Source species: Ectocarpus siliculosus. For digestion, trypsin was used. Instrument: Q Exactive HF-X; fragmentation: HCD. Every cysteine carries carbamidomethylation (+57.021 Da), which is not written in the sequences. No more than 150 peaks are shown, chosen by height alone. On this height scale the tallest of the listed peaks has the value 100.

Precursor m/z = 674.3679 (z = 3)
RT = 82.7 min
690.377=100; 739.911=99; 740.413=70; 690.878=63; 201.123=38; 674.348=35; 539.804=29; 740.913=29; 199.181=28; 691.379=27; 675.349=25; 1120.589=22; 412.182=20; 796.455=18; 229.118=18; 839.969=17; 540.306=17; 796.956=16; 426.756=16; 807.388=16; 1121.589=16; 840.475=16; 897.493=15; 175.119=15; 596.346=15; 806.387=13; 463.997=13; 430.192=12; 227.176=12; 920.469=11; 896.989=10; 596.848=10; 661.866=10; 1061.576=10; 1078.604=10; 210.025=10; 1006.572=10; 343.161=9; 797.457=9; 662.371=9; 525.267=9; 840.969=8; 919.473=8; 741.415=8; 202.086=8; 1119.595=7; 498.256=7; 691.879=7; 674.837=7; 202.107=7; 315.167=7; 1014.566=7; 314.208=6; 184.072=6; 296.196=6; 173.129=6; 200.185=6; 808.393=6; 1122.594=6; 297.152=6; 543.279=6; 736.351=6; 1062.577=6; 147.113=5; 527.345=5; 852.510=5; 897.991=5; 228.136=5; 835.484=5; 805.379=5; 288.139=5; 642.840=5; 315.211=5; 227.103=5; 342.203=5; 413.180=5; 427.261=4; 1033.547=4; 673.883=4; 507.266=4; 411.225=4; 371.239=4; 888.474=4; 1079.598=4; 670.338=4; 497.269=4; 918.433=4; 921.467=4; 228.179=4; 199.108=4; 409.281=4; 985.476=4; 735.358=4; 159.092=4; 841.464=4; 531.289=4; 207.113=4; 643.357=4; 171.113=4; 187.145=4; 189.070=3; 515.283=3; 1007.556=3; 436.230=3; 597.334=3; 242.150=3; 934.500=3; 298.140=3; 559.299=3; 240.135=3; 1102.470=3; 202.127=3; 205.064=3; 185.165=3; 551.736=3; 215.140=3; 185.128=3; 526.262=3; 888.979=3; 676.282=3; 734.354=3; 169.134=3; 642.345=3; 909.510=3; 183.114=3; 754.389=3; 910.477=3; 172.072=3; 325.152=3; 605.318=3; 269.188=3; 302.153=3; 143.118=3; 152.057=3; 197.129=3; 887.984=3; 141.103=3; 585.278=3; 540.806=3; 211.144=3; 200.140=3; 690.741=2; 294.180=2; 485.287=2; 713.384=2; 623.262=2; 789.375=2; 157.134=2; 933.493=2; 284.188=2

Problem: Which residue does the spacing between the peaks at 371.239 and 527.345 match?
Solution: gap=156.106; residue=arginine (R); residue mass=156.101

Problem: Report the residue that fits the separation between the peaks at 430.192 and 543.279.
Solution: A gap of 113.087 fits leucine or isoleucine (L/I), residue mass 113.084.

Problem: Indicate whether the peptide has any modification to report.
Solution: No, none.

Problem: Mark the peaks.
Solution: 175.119 y1 +R; 371.239 y3 +PV; 527.345 y4 +R; 852.510 y7 +PVE; 426.756 y7(2+); 1078.604 y9 +PE; 539.804 y9(2+); 596.346 y10(2+) +L; 661.866 y11(2+) +M; 690.377 y12(2+) +G; 739.911 y13(2+) +V; 796.455 y14(2+) +L; 839.969 y15(2+) +S; 896.989 y16(2+) +N; 229.118 b2 +DL; 343.161 b3 +N; 430.192 b4 +S; 543.279 b5 +L; 642.345 b6 +V; 835.484 y7-NH3; 1061.576 y9-NH3; 531.289 y9-NH3(2+); 887.984 y16-H2O(2+); 888.474 y16-NH3(2+); 325.152 b3-H2O; 412.182 b4-H2O; 525.267 b5-H2O; 201.123 a2; 315.167 a3; 515.283 a5; 169.134 int(PV-CO); 189.070 int(GM); 197.129 int(PV); 199.108 int(PE-CO); 200.140 int(LN-CO); 211.144 int(LP); 227.103 int(PE); 228.136 int(LN); 288.139 int(VGM); 302.153 int(GML); 202.127 a2 isotope; 427.261 y7(2+) isotope; 540.306 y9(2+) isotope; 540.806 y9(2+) 2nd isotope; 596.848 y10(2+) isotope; 662.371 y11(2+) isotope; 690.878 y12(2+) isotope; 691.379 y12(2+) 2nd isotope; 691.879 y12(2+) 3rd isotope; 740.413 y13(2+) isotope; 740.913 y13(2+) 2nd isotope; 741.415 y13(2+) 3rd isotope; 796.956 y14(2+) isotope; 797.457 y14(2+) 2nd isotope; 840.475 y15(2+) isotope; 840.969 y15(2+) 2nd isotope; 841.464 y15(2+) 3rd isotope; 888.979 y16-NH3(2+) isotope; 897.493 y16(2+) isotope; 897.991 y16(2+) 2nd isotope; 1062.577 y9-NH3 isotope; 1079.598 y9 isotope

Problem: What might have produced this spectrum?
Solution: DLNSLVGMLPEPVERPVR
Confidence: 99%

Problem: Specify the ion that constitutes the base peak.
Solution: The peak at m/z 690.377 is y12(2+): the last 12 residues (GMLPEPVERPVR), charge 2+.

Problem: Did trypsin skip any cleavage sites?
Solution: Missed cleavages: none.